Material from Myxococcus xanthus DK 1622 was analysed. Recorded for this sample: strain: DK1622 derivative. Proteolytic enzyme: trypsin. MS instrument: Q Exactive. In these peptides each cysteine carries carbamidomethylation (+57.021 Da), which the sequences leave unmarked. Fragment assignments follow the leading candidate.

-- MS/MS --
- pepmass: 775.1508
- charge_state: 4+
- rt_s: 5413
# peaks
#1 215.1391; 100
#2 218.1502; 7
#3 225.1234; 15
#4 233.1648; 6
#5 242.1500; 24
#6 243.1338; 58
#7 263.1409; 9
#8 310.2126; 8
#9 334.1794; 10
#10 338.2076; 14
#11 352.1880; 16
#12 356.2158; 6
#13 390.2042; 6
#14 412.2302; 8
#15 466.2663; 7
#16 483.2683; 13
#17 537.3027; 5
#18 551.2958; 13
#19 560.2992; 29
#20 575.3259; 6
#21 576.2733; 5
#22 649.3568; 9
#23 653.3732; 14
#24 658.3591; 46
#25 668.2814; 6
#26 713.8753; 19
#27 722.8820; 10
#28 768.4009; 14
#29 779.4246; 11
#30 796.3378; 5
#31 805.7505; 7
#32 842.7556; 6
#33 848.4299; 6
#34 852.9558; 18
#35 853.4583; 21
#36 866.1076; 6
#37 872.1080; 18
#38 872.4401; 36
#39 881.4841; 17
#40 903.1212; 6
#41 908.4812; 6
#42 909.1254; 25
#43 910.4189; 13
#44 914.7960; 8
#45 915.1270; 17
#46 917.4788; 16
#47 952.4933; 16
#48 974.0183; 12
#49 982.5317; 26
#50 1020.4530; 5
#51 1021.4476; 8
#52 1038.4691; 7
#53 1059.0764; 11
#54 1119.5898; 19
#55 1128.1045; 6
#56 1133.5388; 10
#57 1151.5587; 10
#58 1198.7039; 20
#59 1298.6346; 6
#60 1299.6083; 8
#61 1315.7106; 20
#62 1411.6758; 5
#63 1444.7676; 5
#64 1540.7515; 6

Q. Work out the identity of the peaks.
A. y2 +AK 218.1502, y4 +GH 412.2302, y5 +A 483.2683, y7 +AV 653.3732, y8 +D 768.4009, y9 +L 881.4841, y10 +T 982.5317, y11 +H 1119.5898, y11(2+) 560.2992, y13 +PV 1315.7106, y13(2+) 658.3591, y14 +E 1444.7676, y14(2+) 722.8820, y15(2+) +I 779.4246, y16(2+) +F 852.9558, y17(2+) +E 917.4788, y18(2+) +L 974.0183, y20(2+) +GL 1059.0764, y23(3+) +ECH 848.4299, y24(3+) +A 872.1080, y25(3+) +Q 914.7960, y26(3+) +I 952.4933, b2 +EI 243.1338, b3 +I 356.2158, b9 1038.4691, b10 +L 1151.5587, b13 +LEF 1540.7515, b23(3+) 872.4401, b25(3+) +AG 915.1270, y11-18(2+) 551.2958, y13-18(2+) 649.3568, y14-18(2+) 713.8753, y17-18(2+) 908.4812, b2-18 225.1234, b3-18 338.2076, b4-18 466.2663, b5-18 537.3027, b9-18 1020.4530, b9-17 1021.4476, b10-18 1133.5388, a2 215.1391, internal IQ 242.1500, internal LEF 390.2042, y16(2+) M+1 853.4583

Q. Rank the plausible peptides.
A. EIIQAECHGLLEFIEPVHTLDAVAGHAK (prob. 0.99)